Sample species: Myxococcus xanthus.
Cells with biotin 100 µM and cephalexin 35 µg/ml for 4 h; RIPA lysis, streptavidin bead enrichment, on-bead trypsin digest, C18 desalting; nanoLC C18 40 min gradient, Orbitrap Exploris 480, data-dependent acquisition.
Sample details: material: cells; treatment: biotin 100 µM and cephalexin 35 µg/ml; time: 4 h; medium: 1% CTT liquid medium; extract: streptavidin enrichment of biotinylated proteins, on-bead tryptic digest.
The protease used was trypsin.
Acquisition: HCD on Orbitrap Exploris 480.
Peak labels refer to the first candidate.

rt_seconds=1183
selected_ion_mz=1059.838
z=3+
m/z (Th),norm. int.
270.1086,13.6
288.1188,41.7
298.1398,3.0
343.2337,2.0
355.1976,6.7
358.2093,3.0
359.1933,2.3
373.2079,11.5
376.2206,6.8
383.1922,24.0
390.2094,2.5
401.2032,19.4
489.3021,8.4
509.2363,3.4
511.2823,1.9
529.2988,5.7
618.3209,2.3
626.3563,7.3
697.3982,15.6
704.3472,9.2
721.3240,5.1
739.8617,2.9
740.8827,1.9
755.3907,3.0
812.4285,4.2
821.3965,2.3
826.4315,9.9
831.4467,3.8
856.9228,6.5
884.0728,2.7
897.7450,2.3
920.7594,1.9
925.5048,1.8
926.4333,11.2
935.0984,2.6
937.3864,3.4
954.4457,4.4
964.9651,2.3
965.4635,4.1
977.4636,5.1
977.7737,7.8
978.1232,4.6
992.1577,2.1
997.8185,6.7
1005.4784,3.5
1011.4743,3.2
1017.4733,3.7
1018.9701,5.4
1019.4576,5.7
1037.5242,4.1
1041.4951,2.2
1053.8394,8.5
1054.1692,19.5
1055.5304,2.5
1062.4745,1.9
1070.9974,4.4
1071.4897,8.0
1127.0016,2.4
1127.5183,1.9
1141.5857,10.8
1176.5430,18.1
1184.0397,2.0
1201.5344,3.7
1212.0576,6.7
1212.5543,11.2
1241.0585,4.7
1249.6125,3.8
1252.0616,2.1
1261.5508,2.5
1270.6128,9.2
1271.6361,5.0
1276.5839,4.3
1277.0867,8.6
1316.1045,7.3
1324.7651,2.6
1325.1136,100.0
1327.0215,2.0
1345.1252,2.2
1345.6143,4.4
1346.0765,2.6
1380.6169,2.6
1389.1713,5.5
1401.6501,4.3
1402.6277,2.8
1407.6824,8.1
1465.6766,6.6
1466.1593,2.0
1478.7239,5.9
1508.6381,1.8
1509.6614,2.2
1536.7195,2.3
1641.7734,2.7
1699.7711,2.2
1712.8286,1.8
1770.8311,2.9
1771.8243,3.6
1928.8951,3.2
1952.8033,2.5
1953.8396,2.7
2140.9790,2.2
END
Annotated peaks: [(376.2206, "y3 +QTK"), (489.3021, "y4 +L"), (697.3982, "y6 +AH"), (812.4285, "y7 +D"), (925.5048, "y8 +L"), (1141.5857, "y10 +SE"), (1270.6128, "y11 +E"), (1407.6824, "y12 +H"), (704.3472, "y12^2+"), (1478.7239, "y13 +A"), (739.8617, "y13^2+"), (1641.7734, "y14 +Y"), (821.3965, "y14^2+"), (1712.8286, "y15 +A"), (856.9228, "y15^2+"), (1928.8951, "y17 +TD"), (964.9651, "y17^2+"), (2140.9790, "y19 +PD"), (1070.9974, "y19^2+"), (1176.5430, "y21^2+ +PN"), (1212.0576, "y22^2+ +A"), (1325.1136, "y24^2+ +PE"), (1389.1713, "y25^2+ +K"), (997.8185, "y27^3+ +TL"), (288.1188, "b3 +ADT"), (401.2032, "b4 +L"), (529.2988, "b5 +K"), (626.3563, "b6 +P"), (755.3907, "b7 +E"), (826.4315, "b8 +A"), (1037.5242, "b10 +PN"), (1249.6125, "b12 +PD"), (1465.6766, "b14 +TD"), (1536.7195, "b15 +A"), (1699.7711, "b16 +Y"), (1770.8311, "b17 +A"), (954.4457, "b18^2+ +H"), (1018.9701, "b19^2+ +E"), (1062.4745, "b20^2+ +S"), (1127.0016, "b21^2+ +E"), (1241.0585, "b23^2+ +LD"), (1276.5839, "b24^2+ +A"), (1345.1252, "b25^2+ +H"), (1401.6501, "b26^2+ +L"), (358.2093, "y3-H2O"), (359.1933, "y3-NH3"), (1316.1045, "y24-H2O^2+"), (1380.6169, "y25-NH3^2+"), (270.1086, "b3-H2O"), (383.1922, "b4-H2O"), (511.2823, "b5-H2O"), (373.2079, "a4"), (1053.8394, "p-H2O^3+"), (1054.1692, "p-NH3^3+"), (298.1398, "PEA internal"), (343.2337, "TLK internal"), (355.1976, "KPE internal"), (509.2363, "PEAPN internal"), (965.4635, "y17^2+ iso1"), (1071.4897, "y19^2+ iso1"), (1212.5543, "y22^2+ iso1"), (1277.0867, "b24^2+ iso1"), (1771.8243, "b17 iso1")]
Proposed peptide: ADTLKPEAPNPDTDAYAHESELDAHLQTK
Certainty: very high
Close rivals: n/a
PTMs: none; Formula: C136H209N37O51; Monoisotopic mass: 3176.4898 Da; Explained intensity: 81%; Backbone bonds with an ion: 22 of 28; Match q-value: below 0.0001; Protein: NADH-quinone oxidoreductase subunit D (nuoD, Q1D8S7); Precursor neutral mass: 3176.492 Da; Residues whose order the peaks leave open: A1-D2, P9-N10, P11-D12, T13-D14, Q27-K29